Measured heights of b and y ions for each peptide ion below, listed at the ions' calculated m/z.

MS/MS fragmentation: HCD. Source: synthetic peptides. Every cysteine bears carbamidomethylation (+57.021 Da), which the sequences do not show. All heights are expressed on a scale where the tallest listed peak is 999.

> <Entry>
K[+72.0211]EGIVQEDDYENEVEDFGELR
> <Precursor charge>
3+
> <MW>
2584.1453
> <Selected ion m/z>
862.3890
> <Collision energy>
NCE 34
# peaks
175.119(999) [y1]
288.203(244) [y2]
311.171(492) [y5++]
330.166(237) [b2]
387.187(295) [b3]
500.271(163) [b4]
599.340(489) [b5]
982.916(177) [b16++]
1084.961(312) [b18++]
1149.482(755) [b19++]
1207.559(169) [y10]

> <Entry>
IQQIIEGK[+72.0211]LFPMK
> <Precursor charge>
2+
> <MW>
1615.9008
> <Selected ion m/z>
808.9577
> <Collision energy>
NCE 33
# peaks
147.113(226) [y1]
242.150(831) [b2]
278.153(78) [y2]
370.208(657) [b3]
375.206(999) [y3]
483.293(154) [b4]
522.274(458) [y4]
635.359(132) [y5]
835.475(72) [y6]
892.496(433) [y7]
1021.539(382) [y8]
1134.623(622) [y9]
1247.707(369) [y10]
1375.765(352) [y11]

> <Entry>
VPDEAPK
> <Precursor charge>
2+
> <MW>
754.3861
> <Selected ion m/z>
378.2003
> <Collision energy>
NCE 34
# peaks
147.113(652) [y1]
197.128(999) [b2]
244.166(46) [y2]
315.203(135) [y3]

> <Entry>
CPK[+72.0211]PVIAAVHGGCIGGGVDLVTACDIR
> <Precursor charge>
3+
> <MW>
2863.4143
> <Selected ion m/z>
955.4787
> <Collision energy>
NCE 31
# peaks
175.119(338) [y1]
202.119(30) [y3++]
288.203(999) [y2]
403.230(63) [y3]
504.781(4) [b9++]
531.766(10) [y9++]
555.260(16) [b4]
563.261(24) [y4]
601.821(92) [b11++]
609.811(7) [y11++]
630.332(141) [b12++]
638.322(8) [y12++]
710.347(6) [b13++]
723.375(9) [y14++]
766.889(23) [b14++]
795.400(29) [b15++]
823.911(146) [b16++]
852.421(66) [b17++]
860.411(56) [y17++]
909.486(4) [b8]
928.941(9) [y18++]
978.475(10) [y19++]
1008.555(10) [b9]
1013.993(26) [y20++]
1062.525(24) [y9]
1145.614(5) [b10]
1151.588(26) [b23++]
1202.635(32) [b11]
1218.615(90) [y11]
1259.656(8) [b12]
1275.636(123) [y12]
1289.117(7) [b25++]
1332.658(206) [y13]
1532.771(21) [b14]
1719.815(24) [y17]